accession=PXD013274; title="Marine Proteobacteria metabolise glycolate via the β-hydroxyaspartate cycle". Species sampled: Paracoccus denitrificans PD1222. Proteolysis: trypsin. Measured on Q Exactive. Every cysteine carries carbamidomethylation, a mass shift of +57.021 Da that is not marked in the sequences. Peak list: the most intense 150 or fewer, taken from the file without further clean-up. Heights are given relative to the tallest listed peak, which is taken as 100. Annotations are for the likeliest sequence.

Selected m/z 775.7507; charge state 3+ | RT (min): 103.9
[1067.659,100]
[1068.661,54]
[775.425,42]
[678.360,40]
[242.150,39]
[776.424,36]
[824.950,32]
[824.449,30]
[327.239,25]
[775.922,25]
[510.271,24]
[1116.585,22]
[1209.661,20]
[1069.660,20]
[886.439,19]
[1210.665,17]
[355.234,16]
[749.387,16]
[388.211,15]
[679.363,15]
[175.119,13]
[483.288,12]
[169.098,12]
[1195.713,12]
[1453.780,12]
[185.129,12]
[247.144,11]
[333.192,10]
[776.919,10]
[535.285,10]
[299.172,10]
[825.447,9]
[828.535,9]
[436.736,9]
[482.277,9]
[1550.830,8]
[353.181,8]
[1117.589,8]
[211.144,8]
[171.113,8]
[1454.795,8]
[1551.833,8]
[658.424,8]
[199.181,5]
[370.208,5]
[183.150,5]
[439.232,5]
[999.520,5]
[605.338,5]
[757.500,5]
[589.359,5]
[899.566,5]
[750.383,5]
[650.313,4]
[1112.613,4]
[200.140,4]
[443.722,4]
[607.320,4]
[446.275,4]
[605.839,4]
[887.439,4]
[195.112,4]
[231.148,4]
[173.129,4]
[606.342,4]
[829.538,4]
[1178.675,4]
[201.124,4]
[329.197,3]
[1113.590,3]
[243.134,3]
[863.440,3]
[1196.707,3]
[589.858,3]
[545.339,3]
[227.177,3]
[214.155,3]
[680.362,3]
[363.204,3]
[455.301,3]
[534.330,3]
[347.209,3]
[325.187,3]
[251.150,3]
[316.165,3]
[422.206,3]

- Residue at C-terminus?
  Lysine [K].

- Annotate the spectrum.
  333.192 -> y_2 +WK | 535.285 -> y_4 +TT | 650.313 -> y_5 +D | 749.387 -> y_6 +V | 886.439 -> y_7 +H | 443.722 -> y_7^2 | 999.520 -> y_8 +L | 1112.613 -> y_9 +L | 1209.661 -> y_10 +P | 605.338 -> y_10^2 | 1453.780 -> y_12 +PF | 1550.830 -> y_13 +P | 824.449 -> y_14^2 +P | 200.140 -> b_2 +KA | 347.209 -> b_3 +F | 510.271 -> b_4 +Y | 607.320 -> b_5 +P | 678.360 -> b_6 +A | 388.211 -> b_7^2 +P | 436.736 -> b_8^2 +P | 1116.585 -> b_10 +PF | 316.165 -> y_2-NH3 | 329.197 -> b_3-H2O | 482.277 -> a_4 | 169.098 -> internal PA | 183.150 -> internal PL-CO | 195.112 -> internal PP | 199.181 -> internal LL-CO | 211.144 -> internal PL | 227.177 -> internal LL | 251.150 -> internal LH | 363.204 -> internal PAPP | 439.232 -> internal PPPF | 605.839 -> y_10^2+i | 606.342 -> y_10^2+2i | 679.363 -> b_6+i | 680.362 -> b_6+2i | 824.950 -> y_14^2+i | 825.447 -> y_14^2+2i | 887.439 -> y_7+i | 1117.589 -> b_10+i | 1210.665 -> y_10+i | 1454.795 -> y_12+i | 1551.833 -> y_13+i

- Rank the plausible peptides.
  KAFYPAPPPFPLLHVDTTWK
Reliability: 99%
Other contenders: none

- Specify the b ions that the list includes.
  b2, b3, b4, b5, b6, b7, b8 and b10.

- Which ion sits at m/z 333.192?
  The peak at m/z 333.192 comes from y_2, that is, the last 2 residues (WK), charge 1+.

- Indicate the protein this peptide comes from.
  Sulfate adenylyltransferase subunit 2 (cysD, A1BAB5), residues 59 to 78.

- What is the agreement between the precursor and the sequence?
  Calc. m/z 775.7525, error -2.4 ppm.